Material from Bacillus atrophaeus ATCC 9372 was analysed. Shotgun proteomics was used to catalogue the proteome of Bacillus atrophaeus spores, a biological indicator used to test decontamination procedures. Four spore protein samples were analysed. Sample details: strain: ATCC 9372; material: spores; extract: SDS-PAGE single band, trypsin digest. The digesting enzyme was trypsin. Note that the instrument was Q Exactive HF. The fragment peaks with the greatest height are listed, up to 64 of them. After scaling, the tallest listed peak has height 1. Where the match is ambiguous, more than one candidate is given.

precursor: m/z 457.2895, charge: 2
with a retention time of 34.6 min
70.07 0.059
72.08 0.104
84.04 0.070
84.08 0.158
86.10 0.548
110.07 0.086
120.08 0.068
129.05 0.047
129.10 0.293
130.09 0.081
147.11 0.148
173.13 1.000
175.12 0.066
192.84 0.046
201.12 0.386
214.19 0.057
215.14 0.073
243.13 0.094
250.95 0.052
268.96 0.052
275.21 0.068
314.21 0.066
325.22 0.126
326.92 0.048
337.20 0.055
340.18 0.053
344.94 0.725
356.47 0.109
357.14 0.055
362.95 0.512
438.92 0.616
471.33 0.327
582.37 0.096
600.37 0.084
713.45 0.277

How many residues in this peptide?
Residue count: 8.

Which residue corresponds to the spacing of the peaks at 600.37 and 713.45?
It works out to 113.08, which fits leucine or isoleucine (L/I) (residue mass 113.08).

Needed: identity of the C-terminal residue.
Lysine (K)

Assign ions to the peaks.
147.11: y1, 275.21: y2, 471.33: y4, 600.37: y5, 713.45: y6, 201.12: b2, 314.21: b3, 129.10: y1-18, 130.09: y1-17, 173.13: a2, 215.14: int LE-28, 243.13: int LE, 325.22: int PVK, 340.18: int LEP, 70.07: immonium P, 72.08: immonium V, 84.04: immonium E-18, 84.08: immonium K-17, 86.10: immonium L/I

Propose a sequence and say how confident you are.
SLLEPVKK
Estimated probability: 0.99
Other possibilities: none close